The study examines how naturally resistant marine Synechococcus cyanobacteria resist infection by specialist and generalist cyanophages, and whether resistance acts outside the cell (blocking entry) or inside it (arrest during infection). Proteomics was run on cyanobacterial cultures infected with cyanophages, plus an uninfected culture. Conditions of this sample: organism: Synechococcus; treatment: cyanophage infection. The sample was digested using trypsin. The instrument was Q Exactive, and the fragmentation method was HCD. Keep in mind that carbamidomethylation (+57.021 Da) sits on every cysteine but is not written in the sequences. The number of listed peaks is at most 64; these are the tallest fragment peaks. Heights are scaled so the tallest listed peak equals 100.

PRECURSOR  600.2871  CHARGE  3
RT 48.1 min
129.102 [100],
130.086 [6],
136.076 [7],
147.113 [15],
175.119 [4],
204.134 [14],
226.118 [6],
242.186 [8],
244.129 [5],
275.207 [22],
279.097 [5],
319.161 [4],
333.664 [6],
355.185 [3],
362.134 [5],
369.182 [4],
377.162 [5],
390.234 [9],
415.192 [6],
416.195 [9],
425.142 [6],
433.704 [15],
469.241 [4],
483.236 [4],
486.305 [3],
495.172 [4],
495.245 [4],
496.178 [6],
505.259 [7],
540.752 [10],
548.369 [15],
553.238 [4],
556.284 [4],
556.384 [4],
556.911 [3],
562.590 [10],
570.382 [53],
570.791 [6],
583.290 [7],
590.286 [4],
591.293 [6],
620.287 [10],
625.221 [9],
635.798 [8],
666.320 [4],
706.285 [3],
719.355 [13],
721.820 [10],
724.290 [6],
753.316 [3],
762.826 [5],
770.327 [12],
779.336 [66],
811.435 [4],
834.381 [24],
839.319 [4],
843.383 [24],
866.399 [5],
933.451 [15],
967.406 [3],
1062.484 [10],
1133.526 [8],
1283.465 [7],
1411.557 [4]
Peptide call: IKDGDHAEVDVDDDKK (near certain)
Chemical formula: C74H119N21O31
Precursor error: +0.8 ppm
Share of listed intensity explained: 66%
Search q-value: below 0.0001
Precursor neutral mass: 1797.839 Da
Stretches of unproven order: G4-D5
Fragment matches: 147.11: y_1, 275.21: y_2, 390.23: y_3, 505.26: y_4, 620.29: y_5, 719.36: y_6, 834.38: y_7, 933.45: y_8, 1062.48: y_9, 1133.53: y_10, 635.80: y_11²⁺, 721.82: y_13²⁺, 779.34: y_14²⁺, 843.38: y_15²⁺, 562.59: y_15³⁺, 242.19: b_2, 666.32: b_6, 333.66: b_6²⁺, 369.18: b_7²⁺, 866.40: b_8, 433.70: b_8²⁺, 483.24: b_9²⁺, 540.75: b_10²⁺, 590.29: b_11²⁺, 762.83: b_14²⁺, 129.10: y_1-H2O, 130.09: y_1-NH3, 244.13: y_4-H2O²⁺, 770.33: y_14-H2O²⁺, 425.14: internal-DGDH